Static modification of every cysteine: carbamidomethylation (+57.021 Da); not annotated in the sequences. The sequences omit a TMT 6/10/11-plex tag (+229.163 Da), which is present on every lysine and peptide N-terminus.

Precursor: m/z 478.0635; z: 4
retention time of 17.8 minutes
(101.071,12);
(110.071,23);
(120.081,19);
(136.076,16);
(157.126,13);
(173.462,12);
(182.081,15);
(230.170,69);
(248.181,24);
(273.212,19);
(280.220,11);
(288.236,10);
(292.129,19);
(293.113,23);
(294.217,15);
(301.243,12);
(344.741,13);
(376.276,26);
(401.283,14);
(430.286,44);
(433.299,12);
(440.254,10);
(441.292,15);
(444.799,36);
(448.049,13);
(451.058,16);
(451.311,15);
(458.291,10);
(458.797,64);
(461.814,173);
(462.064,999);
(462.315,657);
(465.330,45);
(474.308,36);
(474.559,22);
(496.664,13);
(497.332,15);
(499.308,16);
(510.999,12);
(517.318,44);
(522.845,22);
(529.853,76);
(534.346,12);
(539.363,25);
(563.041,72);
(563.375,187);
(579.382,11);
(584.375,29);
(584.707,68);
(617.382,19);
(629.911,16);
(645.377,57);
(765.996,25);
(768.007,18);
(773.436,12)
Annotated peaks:
376.28 → y1
497.33 → y4++
294.22 → b1++
344.74 → b2++
401.28 → b3++
458.80 → b4++
465.33 → y4-CH4SO++
462.06 → prec-CH4SO++++
230.17 → cleaved tag
462.32 → prec-CH4SO++++ isotope
Call: KTLDM[+15.9949]IKK (highly likely)
PTMs: oxidation on M5
Intensity explained: 58%
Cleavages seen: 5 of 7
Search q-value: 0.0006
Precursor neutral mass: 1908.225 Da
Order not shown by the fragments: M5-K7

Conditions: The material is from Homo sapiens. Experimental condition: material: sperm from semen; clinical group: normal. Digestion: trypsin. Spectra were recorded on Orbitrap Fusion using HCD fragmentation.